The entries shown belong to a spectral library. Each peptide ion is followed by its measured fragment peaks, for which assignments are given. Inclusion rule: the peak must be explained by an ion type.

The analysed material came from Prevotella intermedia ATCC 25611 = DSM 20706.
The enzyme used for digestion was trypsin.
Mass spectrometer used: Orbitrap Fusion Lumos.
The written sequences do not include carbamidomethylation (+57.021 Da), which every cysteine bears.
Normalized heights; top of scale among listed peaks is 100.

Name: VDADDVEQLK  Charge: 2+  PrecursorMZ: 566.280
84.0804 15 Imm-K-NH3
86.0960 41 Imm-L/I
129.1019 44 y1-H2O+
130.0858 12 y1-NH3+
147.1125 32 y1+
159.0758 10 int. DA-CO
187.0713 13 int. DA
187.1074 57 a2+
201.1232 27 int. VE-CO
211.1078 23 int. VE-H2O
215.1024 98 b2+
229.1169 9 int. VE
260.1968 25 y2+
286.1389 14 b3+
302.0980 10 int. DAD
371.2281 15 y3-NH3+
388.2546 13 y3+
401.1690 9 b4+
417.1262 12 int. DADD
459.1714 9 int. DDVE
499.2846 15 y4-H2O+
517.2983 25 y4+
616.3661 44 y5+
731.3943 40 y6+
846.4199 35 y7+
917.4579 100 y8+
1032.4845 90 y9+
Assignment confidence: 99%

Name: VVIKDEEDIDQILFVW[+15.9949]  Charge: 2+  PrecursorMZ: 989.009
120.0806 28 Imm-F
171.1491 21 a2+
199.1441 33 b2+
203.0815 100 y1-H2O+
219.1491 21 int. FV-CO
221.0920 62 y1+
227.1754 6 int. IL
233.1647 11 int. LF-CO
242.1862 5 int. IK
244.0928 33 int. DQ
247.1439 8 int. FV
261.1598 22 int. LF
302.1500 4 y2-H2O+
312.2283 7 b3+
320.1604 24 y2+
357.1765 10 int. IDQ
470.2606 4 int. IDQI
521.2758 4 b9++
555.3502 10 b5+
578.7890 13 b10++
642.8190 16 b11++
684.3914 10 b6+
699.3629 5 b12++
813.4332 4 b7+
928.4597 18 b8+
1041.5416 21 b9+
1156.5675 19 b10+
1267.5936 9 b11-NH3+
1284.6250 36 b11+
1397.7048 10 b12+
Assignment confidence: 90%